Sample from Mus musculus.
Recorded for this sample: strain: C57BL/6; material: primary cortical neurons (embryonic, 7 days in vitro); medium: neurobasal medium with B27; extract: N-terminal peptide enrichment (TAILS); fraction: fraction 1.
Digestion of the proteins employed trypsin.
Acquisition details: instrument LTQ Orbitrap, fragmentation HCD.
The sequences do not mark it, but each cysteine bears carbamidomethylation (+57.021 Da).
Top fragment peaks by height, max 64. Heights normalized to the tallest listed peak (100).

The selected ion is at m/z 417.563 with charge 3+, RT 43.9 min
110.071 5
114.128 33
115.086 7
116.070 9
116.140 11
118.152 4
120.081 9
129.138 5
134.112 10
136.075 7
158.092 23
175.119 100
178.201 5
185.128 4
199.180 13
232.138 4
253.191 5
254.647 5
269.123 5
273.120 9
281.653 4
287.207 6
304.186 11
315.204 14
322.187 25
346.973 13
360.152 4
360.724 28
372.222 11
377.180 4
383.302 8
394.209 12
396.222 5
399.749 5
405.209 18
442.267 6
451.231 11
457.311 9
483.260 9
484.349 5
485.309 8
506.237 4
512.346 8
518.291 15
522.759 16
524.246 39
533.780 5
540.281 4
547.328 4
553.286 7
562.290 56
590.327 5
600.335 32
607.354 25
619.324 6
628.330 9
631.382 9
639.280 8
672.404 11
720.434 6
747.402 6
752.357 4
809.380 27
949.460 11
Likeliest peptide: (me2)-VGTK(me2)GLDFSDR (90%)
Elemental formula: C55H91N15O18
Calculated monoisotopic mass: 1249.6667 Da
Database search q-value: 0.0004
Protein: Dynactin subunit 2 (Dctn2, Q99KJ8)
Location: 62-72
Measured neutral mass: 1249.667 Da
Residues whose order the peaks leave open: L6-D7, S9-D10
Ions assigned: y1 175.12 | y10++ 562.29 | y4 524.25 | y7 809.38 | y1-NH3 158.09 | internal GTK(me2) 315.20 | internal GTK(me2)G 372.22 | immonium F 120.08 | y8++ 483.26 | y2-NH3 273.12 | y10-H2O++ 553.29 | internal K(me2)GLD 442.27 | y9++ 533.78 | y3-NH3 360.15 | y6 752.36 | b2 185.13 | y3 377.18 | y4-H2O 506.24